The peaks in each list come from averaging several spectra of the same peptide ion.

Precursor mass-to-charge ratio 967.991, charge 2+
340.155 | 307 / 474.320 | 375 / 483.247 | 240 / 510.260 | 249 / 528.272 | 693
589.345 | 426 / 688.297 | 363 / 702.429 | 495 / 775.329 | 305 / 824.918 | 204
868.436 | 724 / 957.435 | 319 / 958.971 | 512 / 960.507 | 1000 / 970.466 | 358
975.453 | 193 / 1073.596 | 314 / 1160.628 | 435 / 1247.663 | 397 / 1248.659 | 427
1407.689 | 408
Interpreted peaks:
  474.320 y4
  589.345 y5 +D
  702.429 y6 +L
  960.507 y8 +EE
  1073.596 y9 +I
  1160.628 y10 +S
  1247.663 y11 +S
  1407.689 y12 +C[+57.0215]
  824.918 y15^2 +AGL
  868.436 y16^2 +S
  528.272 b6
  688.297 b7 +C[+57.0215]
  775.329 b8 +S
  975.453 b10 +SI
  340.155 b4-H2O
  510.260 b6-H2O
  957.435 b10-H2O
  958.971 p-H2O^2
  1248.659 y11+i
Proposed sequence: AQSAGLC[+57.0215]SSIEELDLTIK (prob. 0.99)
Elemental formula: C81H139N21O31S | Calculated monoisotopic mass: 1933.9667 Da | Intensity explained: 93% | Order not fixed by the main ion series: A1-Q2, A4-L6, L15-K18

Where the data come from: This sample is of Zea mays origin. Fragmentation method: CID.